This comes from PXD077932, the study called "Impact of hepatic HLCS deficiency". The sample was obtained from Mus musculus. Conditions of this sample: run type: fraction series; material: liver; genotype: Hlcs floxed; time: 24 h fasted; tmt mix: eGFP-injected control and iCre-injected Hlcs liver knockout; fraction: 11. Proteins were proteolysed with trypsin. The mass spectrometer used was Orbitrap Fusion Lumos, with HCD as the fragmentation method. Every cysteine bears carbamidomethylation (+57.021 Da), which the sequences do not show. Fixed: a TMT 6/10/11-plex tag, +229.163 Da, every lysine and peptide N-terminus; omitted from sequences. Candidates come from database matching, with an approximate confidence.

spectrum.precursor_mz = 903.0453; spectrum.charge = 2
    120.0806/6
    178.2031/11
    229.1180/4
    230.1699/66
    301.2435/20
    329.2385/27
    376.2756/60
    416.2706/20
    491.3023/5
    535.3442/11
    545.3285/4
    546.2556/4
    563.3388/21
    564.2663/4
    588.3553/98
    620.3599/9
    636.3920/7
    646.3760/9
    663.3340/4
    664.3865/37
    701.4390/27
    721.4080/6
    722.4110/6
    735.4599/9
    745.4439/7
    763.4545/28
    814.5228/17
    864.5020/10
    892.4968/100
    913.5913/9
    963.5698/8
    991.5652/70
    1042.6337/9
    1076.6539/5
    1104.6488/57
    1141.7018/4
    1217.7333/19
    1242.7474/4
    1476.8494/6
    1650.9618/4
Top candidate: VSFTVEVLLPDK
Confidence in the match: secure
Runners-up: none close
Molecular formula: C79[13C]8H143N15[15N]2O23
Precursor mass error: +0.5 ppm
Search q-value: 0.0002
Observed mass: 1804.076 Da
Order not shown by the fragments: none
Annotated peaks: {"120.0806": "imm F", "229.1180": "int. VE", "230.1699": "tag ion", "301.2435": "a(1)", "329.2385": "b(1)", "376.2756": "y(1)", "416.2706": "b(2)", "491.3023": "y(2)", "535.3442": "a(3)", "545.3285": "b(3)-H2O", "563.3388": "b(3)", "588.3553": "y(3)", "636.3920": "a(4)", "646.3760": "b(4)-H2O", "664.3865": "b(4)", "701.4390": "y(4)", "735.4599": "a(5)", "745.4439": "b(5)-H2O", "763.4545": "b(5)", "814.5228": "y(5)", "864.5020": "a(6)", "892.4968": "b(6)", "913.5913": "y(6)", "963.5698": "a(7)", "991.5652": "b(7)", "1042.6337": "y(7)", "1076.6539": "a(8)", "1104.6488": "b(8)", "1141.7018": "y(8)", "1217.7333": "b(9)", "1242.7474": "y(9)", "1476.8494": "y(11)"}